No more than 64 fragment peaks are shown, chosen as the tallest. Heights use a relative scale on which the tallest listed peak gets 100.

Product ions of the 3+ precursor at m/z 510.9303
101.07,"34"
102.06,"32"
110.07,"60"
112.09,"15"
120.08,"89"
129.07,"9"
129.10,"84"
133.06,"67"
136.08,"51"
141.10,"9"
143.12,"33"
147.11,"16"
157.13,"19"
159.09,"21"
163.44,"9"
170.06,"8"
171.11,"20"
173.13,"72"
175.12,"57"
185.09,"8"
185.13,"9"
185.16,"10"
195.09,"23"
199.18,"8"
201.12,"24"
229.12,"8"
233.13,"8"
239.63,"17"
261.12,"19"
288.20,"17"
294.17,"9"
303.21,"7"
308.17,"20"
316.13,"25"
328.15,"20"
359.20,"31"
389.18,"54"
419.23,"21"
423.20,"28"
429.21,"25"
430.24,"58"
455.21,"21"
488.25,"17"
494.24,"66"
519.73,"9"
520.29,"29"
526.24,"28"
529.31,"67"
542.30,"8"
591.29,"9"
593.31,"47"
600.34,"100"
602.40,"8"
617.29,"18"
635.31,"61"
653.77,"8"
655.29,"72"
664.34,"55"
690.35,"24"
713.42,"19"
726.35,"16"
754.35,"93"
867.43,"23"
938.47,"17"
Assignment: GHLM(+15.99)AEVIAVATM(+15.99)R
Estimated confidence: 99%
PTMs: oxidation on M4 and oxidation on M13 | Formula: C64H111N19O20S2 | Intensity explained: 50% | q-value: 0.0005 | Neutral mass: 1529.769 Da | Stretches of unproven order: G1-H2, T12-M13
Assigned peaks: 102.06 Imm-E, 110.07 Imm-H, 112.09 Imm-R-NH3, 175.12 y1, 195.09 b2, 308.17 b3, 328.15 b6^2, 359.20 y3-CH4SO, 423.20 y3, 430.24 y8-NH3^2, 455.21 b4, 494.24 y4, 526.24 b5, 529.31 y5-CH4SO, 591.29 b6-CH4SO, 593.31 y5, 600.34 y6-CH4SO, 655.29 b6, 664.34 y6, 690.35 b7-CH4SO, 713.42 y7-CH4SO, 754.35 b7, 867.43 b8, 938.47 b9

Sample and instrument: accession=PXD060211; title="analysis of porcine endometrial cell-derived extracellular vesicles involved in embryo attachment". The sample was obtained from Sus scrofa domesticus. Recorded for this sample: strain: primary endometrial cells; material: extracellular vesicles from cell culture medium; medium: DMEM without fetal bovine serum. Digestion of the proteins employed trypsin. Instrument = Q Exactive.